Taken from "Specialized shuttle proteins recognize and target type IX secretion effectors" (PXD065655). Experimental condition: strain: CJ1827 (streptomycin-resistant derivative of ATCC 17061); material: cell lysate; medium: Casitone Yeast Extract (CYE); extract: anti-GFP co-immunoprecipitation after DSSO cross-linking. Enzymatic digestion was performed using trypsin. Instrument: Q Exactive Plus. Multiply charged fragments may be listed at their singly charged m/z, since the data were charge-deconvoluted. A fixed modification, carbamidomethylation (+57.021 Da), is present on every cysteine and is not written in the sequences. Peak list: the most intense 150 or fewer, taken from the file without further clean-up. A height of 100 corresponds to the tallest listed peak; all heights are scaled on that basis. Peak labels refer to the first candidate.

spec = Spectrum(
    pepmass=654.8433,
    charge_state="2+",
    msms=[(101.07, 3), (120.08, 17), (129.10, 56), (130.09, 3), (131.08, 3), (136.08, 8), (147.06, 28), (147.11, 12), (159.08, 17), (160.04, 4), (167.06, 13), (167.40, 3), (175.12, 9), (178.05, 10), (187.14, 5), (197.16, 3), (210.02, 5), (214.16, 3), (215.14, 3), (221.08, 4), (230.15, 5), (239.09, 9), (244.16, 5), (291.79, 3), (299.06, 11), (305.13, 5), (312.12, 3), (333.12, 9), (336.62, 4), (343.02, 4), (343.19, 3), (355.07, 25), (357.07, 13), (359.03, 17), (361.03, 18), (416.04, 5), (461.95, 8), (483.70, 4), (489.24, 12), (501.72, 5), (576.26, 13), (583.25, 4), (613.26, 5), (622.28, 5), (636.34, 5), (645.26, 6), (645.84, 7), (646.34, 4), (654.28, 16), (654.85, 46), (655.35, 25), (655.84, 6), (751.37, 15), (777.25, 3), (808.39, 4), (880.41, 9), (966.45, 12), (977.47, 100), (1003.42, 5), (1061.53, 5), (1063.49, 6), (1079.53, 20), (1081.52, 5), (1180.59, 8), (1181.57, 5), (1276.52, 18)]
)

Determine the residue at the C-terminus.
Lysine, symbol K.

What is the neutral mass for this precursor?
From (m/z − 1.00728) × 2 we get 1307.672 Da.

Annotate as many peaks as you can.
imm F at 120.08, y1-H2O at 129.10, y1-NH3 at 130.09, y1 at 147.11, b2 at 230.15, y3-NH3 at 343.19, y5 at 636.34, precursor-H2O++ at 645.84, precursor++ at 654.85, precursor++ isotope at 655.35, y6 at 751.37, y7 at 808.39, y9 at 966.45, y10-H2O at 1061.53, b10 at 1063.49, y10 at 1079.53, y11 at 1180.59

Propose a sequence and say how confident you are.
KTLGTGDFENVK
Chance of being right: 99%
Not ruled out: nothing close

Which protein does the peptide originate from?
T9SS sorting signal type C domain-containing protein (SAMN05444388_1341, A0A1M5WDX0), residues 375 to 386.

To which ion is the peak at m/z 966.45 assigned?
m/z 966.45 is y9: the last 9 residues (GTGDFENVK), charge 1+.